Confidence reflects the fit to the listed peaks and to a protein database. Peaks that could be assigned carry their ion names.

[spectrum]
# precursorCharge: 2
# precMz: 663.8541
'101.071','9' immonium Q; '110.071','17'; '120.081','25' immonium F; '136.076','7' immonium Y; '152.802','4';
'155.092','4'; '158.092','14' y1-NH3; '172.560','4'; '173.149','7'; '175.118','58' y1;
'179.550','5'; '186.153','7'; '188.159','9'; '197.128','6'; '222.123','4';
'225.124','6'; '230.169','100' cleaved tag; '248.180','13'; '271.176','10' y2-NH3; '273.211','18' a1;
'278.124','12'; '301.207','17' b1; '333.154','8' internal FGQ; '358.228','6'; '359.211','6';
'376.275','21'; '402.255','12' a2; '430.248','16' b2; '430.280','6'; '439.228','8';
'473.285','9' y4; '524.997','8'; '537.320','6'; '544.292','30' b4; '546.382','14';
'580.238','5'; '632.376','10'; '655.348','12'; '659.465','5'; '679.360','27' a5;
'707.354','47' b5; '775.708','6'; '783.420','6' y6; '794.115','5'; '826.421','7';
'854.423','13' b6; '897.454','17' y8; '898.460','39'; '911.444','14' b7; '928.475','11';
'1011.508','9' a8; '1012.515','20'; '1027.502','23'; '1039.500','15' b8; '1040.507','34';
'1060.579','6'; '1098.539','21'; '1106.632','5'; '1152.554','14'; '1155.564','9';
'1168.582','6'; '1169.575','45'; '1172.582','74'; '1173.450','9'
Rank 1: [TMT6plex]-AEGGYFGQIR
Confidence in the match: 99%
Other contenders: none
Formula: C57[13C]4H92N15[15N]O17 | Intensity explained: 47% | Bond coverage: 8 of 9 | Protein match: THO complex subunit 2 (THOC2, A0A8C0SXD5) | Protein's organism: Canis lupus | Observed mass: 1325.694 Da

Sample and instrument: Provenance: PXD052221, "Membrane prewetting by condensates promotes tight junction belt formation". Source organism: Canis lupus familiaris. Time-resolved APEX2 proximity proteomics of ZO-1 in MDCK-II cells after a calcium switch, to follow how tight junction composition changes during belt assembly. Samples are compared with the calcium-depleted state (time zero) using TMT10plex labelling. Conditions of this sample: strain: MDCK-II. Protein digestion was performed with trypsin. Measured on Orbitrap Fusion Lumos.